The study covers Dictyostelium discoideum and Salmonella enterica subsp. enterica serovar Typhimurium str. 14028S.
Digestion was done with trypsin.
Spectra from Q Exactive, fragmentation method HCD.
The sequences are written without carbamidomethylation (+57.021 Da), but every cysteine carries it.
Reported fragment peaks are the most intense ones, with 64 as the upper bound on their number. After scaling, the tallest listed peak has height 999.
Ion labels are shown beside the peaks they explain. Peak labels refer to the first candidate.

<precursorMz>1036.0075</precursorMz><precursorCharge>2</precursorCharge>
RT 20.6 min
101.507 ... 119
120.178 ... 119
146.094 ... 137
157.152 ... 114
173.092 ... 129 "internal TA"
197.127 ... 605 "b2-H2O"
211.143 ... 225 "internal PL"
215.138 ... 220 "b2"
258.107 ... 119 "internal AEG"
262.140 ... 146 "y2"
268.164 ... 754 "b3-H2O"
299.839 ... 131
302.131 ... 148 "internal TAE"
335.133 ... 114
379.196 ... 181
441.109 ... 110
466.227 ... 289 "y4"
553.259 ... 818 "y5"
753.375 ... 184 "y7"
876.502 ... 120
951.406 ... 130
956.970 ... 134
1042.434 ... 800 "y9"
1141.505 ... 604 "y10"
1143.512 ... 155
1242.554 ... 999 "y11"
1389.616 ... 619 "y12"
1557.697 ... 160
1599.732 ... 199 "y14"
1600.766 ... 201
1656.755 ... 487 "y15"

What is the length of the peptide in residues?
The peptide has 19 residues.

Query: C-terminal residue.
Lysine, symbol K.

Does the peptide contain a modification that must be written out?
Modifications to report: none.

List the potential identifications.
ITAEGPLFTVCETVSGFDK (0.99)

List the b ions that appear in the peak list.
b2.